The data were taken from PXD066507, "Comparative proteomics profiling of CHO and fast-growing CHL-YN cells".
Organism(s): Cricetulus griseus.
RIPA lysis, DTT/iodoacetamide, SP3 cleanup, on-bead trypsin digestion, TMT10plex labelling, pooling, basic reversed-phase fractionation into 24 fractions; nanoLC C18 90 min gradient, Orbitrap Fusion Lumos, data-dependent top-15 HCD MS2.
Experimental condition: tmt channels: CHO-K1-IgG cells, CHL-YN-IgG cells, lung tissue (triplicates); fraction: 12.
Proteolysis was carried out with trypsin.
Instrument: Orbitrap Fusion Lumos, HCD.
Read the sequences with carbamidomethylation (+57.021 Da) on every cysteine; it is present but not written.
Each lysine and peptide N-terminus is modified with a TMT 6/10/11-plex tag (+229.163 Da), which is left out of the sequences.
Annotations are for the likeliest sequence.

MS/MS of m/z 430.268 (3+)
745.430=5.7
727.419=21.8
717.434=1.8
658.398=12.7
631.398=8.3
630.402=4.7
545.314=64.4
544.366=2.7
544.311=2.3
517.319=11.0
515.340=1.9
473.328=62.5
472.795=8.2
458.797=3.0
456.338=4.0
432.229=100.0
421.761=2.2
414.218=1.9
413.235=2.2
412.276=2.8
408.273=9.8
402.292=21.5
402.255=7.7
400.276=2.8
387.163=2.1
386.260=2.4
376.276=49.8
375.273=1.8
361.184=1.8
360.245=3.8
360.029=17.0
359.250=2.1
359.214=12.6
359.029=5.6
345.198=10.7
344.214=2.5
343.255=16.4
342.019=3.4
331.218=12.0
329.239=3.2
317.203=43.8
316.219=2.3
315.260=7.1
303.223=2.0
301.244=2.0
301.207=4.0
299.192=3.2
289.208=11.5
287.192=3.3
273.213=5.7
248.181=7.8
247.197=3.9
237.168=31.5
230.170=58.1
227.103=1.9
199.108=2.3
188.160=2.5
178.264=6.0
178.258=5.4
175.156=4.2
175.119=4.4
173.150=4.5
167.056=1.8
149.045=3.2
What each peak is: y1 376.276, y2 473.328, y2 2+ 237.168, y3 544.366, y4 631.398, b1 317.203, b2 432.229, b3 545.314, b4 658.398, b5 745.430, y1-NH3 359.250, b2-H2O 414.218, b5-H2O 727.419, a1 289.208, a3 517.319, a4 630.402, a5 717.434, intact tag 230.170
Candidates:
- SDLISAPK | 99%
Modifications: only the fixed ones; Molecular formula: C52[13C]8H103N11[15N]2O17; Theoretical neutral mass: 1287.7804 Da; Intensity explained: 67%; Backbone bonds with an ion: 7 of 7; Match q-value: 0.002; Stretches of unproven order: none